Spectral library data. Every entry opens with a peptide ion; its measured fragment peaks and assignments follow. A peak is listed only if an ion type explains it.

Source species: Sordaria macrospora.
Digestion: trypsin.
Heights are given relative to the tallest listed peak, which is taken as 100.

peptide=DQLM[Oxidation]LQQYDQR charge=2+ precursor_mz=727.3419
244.092 <100> b2;
950.470 <90> y7;
303.177 <86> y2;
837.385 <65> y6;
709.325 <48> y5;
357.177 <44> b3;
1033.505 <40> y8-64;
1210.594 <34> y9;
1097.505 <32> y8;
1146.587 <27> y9-64;
504.215 <27> b4;
581.266 <25> y4;
820.360 <20> y6-17;
261.127 <20> LM[Oxidation] internal;
175.119 <17> y1;
418.205 <16> y3;
227.065 <13> b2-17;
819.372 <13> y6-18;
226.082 <10> b2-18
Confidence: high

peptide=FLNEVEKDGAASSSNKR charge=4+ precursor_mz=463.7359
233.165 <100> a2;
678.355 <62> y6;
1348.682 <54> y13;
591.321 <41> y5;
749.394 <40> y7;
625.312 <33> y12^2;
1591.768 <32> y15;
244.092 <31> NE internal;
992.469 <30> y10;
1120.564 <29> y11;
175.119 <28> y1;
504.292 <27> y4;
877.445 <24> y9;
339.679 <24> y6^2;
739.360 <22> y14^2;
496.742 <18> y10^2;
216.098 <17> NE-28 internal;
375.199 <17> b3;
1231.593 <16> y12-18;
228.134 <15> LN internal;
226.082 <15> NE-18 internal;
343.161 <10> NEV internal;
730.354 <10> y14-18^2;
796.383 <9> y15^2;
439.229 <8> y9^2
Confidence: high